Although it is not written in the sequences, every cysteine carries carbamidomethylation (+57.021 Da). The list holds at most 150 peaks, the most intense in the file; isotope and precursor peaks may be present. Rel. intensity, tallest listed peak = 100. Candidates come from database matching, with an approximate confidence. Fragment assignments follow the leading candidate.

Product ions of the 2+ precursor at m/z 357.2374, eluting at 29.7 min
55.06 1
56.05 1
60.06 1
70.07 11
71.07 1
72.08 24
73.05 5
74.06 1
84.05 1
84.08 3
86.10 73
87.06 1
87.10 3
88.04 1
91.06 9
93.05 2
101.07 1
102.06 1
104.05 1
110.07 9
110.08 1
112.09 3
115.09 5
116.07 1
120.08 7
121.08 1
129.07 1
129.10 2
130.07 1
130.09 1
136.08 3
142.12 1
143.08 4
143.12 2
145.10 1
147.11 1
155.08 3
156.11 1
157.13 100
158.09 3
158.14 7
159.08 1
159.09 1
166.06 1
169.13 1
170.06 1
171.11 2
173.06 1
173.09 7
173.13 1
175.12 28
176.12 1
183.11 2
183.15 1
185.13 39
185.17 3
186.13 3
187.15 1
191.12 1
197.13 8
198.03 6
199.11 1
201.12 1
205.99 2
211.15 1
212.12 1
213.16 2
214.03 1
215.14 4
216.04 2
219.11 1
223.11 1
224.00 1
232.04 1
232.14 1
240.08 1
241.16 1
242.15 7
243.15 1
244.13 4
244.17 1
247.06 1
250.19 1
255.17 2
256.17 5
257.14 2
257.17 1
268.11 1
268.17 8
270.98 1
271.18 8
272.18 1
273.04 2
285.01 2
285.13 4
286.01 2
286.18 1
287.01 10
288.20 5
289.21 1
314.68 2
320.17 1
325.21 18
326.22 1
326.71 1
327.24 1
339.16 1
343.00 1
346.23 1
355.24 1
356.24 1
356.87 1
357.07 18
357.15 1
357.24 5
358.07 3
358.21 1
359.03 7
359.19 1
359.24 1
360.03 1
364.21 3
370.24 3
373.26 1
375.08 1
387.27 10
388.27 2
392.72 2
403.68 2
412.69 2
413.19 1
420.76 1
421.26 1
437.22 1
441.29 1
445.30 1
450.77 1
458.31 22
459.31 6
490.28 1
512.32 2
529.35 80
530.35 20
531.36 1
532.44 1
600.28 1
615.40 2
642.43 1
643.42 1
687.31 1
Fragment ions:
immonium V: 72.08
immonium L/I: 86.10
immonium L/I isotope: 87.10
immonium R-17: 112.09
int(AA-28): 115.09
int(AA): 143.08
int(AV-28): 143.12
a(2): 157.13
y(1)-17: 158.09
a(2) isotope: 158.14
int(AV): 171.11
y(1): 175.12
y(1) isotope: 176.12
b(2): 185.13
int(VI-28): 185.17
b(2) isotope: 186.13
int(VI): 213.16
int(AAV): 242.15
int(AAV) isotope: 243.15
b(3): 256.17
b(3) isotope: 257.17
y(2)-17: 271.18
y(2): 288.20
y(2) isotope: 289.21
int(LAAV): 355.24
int(LAAV) isotope: 356.24
parent^2+: 357.24
y(3)-17: 370.24
y(3): 387.27
y(3) isotope: 388.27
y(4): 458.31
y(4) isotope: 459.31
y(5)-17: 512.32
y(5): 529.35
y(5) isotope: 530.35
y(5) 2nd isotope: 531.36
y(6): 642.43
Candidates, best first:
1. ALAAVIR (0.99)
Modifications: none | Calculated mass: 712.4596 Da | Share of listed intensity explained: 67% | Backbone bonds with an ion: 6 of 6 | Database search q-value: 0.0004 | Protein match: Integral membrane protein (FRAAL0036, Q0RUM0) | Position in protein: 288-294 | Organism: Frankia alni

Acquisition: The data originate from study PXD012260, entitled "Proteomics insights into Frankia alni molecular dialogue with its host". The sample is from Frankia alni ACN14a. Protease for the digest: trypsin. MS instrument: Q Exactive.